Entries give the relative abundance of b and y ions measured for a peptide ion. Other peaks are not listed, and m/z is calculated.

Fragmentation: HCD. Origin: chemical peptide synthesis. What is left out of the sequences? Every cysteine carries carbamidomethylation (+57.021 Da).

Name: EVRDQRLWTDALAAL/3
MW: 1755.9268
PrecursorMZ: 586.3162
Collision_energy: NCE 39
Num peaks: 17
132.102 38 y1
203.139 20 y2
229.118 2 b2
385.219 2 b3
392.707 4 b6(2+)
449.249 1 b7(2+)
500.246 18 b4
542.288 1 b8(2+)
592.812 2 b9(2+)
628.305 3 b5
650.326 100 b10(2+)
685.844 44 b11(2+)
742.386 35 b12(2+)
764.915 2 y13(2+)
777.905 19 b13(2+)
813.423 3 b14(2+)
814.449 1 y14(2+)

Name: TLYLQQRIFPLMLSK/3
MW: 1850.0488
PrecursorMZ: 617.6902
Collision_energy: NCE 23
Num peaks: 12
215.139 23 b2
378.202 4 b3
452.256 3 b7(2+)
508.798 2 b8(2+)
582.332 1 b9(2+)
616.863 3 y10(2+)
680.892 9 y11(2+)
688.406 7 y6
737.434 17 y12(2+)
818.966 100 y13(2+)
835.475 3 y7
875.508 2 y14(2+)

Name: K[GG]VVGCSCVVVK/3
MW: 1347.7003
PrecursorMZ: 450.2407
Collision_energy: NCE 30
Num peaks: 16
147.113 100 y1
246.181 52 y2
249.655 6 b4(2+)
342.214 89 b2
345.250 45 y3
426.209 17 y7(2+)
441.282 44 b3
498.303 30 b4
604.349 54 y5
658.334 22 b5
691.381 98 y6
745.366 10 b6
851.411 19 y7
905.397 14 b7
908.433 62 y8
1004.465 19 b8

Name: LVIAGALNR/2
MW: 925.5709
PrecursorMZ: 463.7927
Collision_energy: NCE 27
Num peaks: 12
175.119 1 y1
213.160 52 b2
289.162 2 y2
326.244 12 b3
357.716 10 y7(2+)
397.281 3 b4
402.246 4 y3
473.283 4 y4
530.305 57 y5
601.342 71 y6
714.426 100 y7
813.494 5 y8

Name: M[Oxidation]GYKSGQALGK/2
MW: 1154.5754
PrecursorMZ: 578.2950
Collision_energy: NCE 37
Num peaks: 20
147.113 34 y1
204.134 100 y2
205.064 32 b2
317.218 35 y3
368.127 32 b3
384.671 5 b7(2+)
388.255 16 y4
394.735 8 y8(2+)
420.189 6 b8(2+)
476.267 7 y9(2+)
504.777 12 y10(2+)
516.314 2 y5
573.336 18 y6
583.254 2 b5
660.367 66 y7
768.334 10 b7
788.462 34 y8
839.372 21 b8
951.526 8 y9
1008.547 7 y10

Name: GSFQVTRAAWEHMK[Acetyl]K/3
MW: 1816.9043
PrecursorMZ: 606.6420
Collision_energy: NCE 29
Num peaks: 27
145.061 7 b2
147.113 12 y1
292.129 2 b3
293.163 8 y4(2+)
317.218 13 y2
388.706 1 b7(2+)
420.188 3 b4
424.225 2 b8(2+)
448.259 13 y3
450.723 6 y6(2+)
486.242 3 y7(2+)
552.783 2 b10(2+)
585.318 22 y4
599.811 6 y9(2+)
620.304 7 b6
650.335 48 y10(2+)
699.869 100 y11(2+)
714.360 13 y5
763.898 96 y12(2+)
836.407 7 b14(2+)
837.433 41 y13(2+)
847.442 2 b8
900.440 15 y6
918.479 10 b9
1042.514 3 y8
1104.558 2 b10
1233.601 6 b11

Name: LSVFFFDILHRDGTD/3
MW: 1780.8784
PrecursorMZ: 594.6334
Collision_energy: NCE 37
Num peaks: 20
134.045 3 y1
201.123 53 b2
300.192 4 b3
350.654 9 y6(2+)
407.196 7 y7(2+)
463.738 13 y8(2+)
521.252 14 y9(2+)
563.242 56 y5
594.786 33 y10(2+)
668.320 30 y11(2+)
700.301 100 y6
741.854 18 y12(2+)
791.388 4 y13(2+)
813.385 97 y7
834.904 3 y14(2+)
926.469 58 y8
1041.496 66 y9
1188.564 63 y10
1335.633 26 y11
1482.701 6 y12

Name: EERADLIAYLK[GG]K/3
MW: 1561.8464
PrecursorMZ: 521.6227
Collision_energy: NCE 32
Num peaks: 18
147.113 2 y1
301.132 1 b5(2+)
333.203 3 y4(2+)
357.674 2 b6(2+)
368.721 2 y5(2+)
389.251 26 y2
414.217 2 b7(2+)
415.194 1 b3
502.335 28 y3
601.258 42 b5
665.398 37 y4
714.342 100 b6
736.435 53 y5
827.426 25 b7
849.519 3 y6
898.463 18 b8
1061.526 4 b9
1174.610 1 b10